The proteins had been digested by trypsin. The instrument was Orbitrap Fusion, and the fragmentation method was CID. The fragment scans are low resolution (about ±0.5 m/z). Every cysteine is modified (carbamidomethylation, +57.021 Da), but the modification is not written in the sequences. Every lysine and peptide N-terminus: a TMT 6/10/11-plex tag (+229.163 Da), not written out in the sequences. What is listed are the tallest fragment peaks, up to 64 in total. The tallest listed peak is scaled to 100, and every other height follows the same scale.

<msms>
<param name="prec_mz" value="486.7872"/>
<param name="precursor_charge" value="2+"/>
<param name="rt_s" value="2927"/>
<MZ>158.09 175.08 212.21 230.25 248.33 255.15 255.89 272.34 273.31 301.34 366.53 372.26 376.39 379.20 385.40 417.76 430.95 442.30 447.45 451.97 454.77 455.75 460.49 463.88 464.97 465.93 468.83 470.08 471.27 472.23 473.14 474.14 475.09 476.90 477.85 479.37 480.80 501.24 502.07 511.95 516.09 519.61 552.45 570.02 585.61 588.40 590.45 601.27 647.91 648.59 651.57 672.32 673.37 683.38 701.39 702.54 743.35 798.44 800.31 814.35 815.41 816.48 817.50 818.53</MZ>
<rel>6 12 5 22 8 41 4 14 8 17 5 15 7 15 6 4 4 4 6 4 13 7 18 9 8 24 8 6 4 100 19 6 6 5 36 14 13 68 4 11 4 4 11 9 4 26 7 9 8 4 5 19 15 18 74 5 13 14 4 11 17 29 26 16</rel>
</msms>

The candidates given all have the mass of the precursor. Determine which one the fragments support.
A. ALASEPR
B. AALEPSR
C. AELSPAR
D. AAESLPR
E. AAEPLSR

Option D.

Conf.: almost certain
Explained peaks: 158.09 [y1-17] | 175.08 [y1] | 255.15 [y2-17] | 301.34 [b1 or y5^2+] | 372.26 [b2] | 472.23 [y4] | 473.14 [y4 iso1] | 477.85 [precursor-18^2+] | 501.24 [b3] | 502.07 [b3 iso1] | 588.40 [b4] | 601.27 [y5] | 672.32 [y6] | 683.38 [b5-18] | 701.39 [b5] | 702.54 [b5 iso1] | 798.44 [b6]